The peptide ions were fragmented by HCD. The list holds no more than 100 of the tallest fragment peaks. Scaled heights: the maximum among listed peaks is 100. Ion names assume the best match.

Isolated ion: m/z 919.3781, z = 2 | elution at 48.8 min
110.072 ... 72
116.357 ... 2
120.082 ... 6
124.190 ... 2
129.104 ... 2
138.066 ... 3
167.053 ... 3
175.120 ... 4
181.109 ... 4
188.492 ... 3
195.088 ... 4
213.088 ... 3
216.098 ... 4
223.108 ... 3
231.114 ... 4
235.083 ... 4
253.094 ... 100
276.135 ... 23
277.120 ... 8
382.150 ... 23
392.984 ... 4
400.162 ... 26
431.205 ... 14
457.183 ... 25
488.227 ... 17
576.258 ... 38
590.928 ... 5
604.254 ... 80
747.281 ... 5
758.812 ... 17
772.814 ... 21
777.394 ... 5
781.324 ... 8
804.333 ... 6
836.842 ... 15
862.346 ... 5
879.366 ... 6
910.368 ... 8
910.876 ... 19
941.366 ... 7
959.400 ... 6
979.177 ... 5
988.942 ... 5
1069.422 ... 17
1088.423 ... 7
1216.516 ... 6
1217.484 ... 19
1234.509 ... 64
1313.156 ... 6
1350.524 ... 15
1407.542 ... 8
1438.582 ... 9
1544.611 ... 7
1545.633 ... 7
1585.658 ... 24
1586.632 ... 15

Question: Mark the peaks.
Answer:
431.205 → y3+
488.227 → y4+
879.366 → y7+
1234.509 → y10+
1438.582 → y12+
1585.658 → y13+
253.094 → b2+
400.162 → b3+
457.183 → b4+
604.254 → b5+
959.400 → b8+
1088.423 → b9+
1350.524 → b11+
1407.542 → b12+
1544.611 → b13+
772.814 → b13++
836.842 → b14++
276.135 → y2-H2O+
277.120 → y2-NH3+
862.346 → y7-NH3+
235.083 → b2-H2O+
382.150 → b3-H2O+
941.366 → b8-H2O+
1217.484 → b10-H2O+
576.258 → a5+
910.368 → prec-H2O++
910.876 → prec-NH3++
195.088 → internal GH
747.281 → internal PEEEFD
110.072 → H immonium
120.082 → F immonium

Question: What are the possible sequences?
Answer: HDFGFPEEEFDGHQF 99%

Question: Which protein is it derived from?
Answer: Interferon alpha-4 (IFNA4, P05014), residues 57 to 71.

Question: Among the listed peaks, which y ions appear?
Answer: y3, y4, y7, y10, y12 and y13.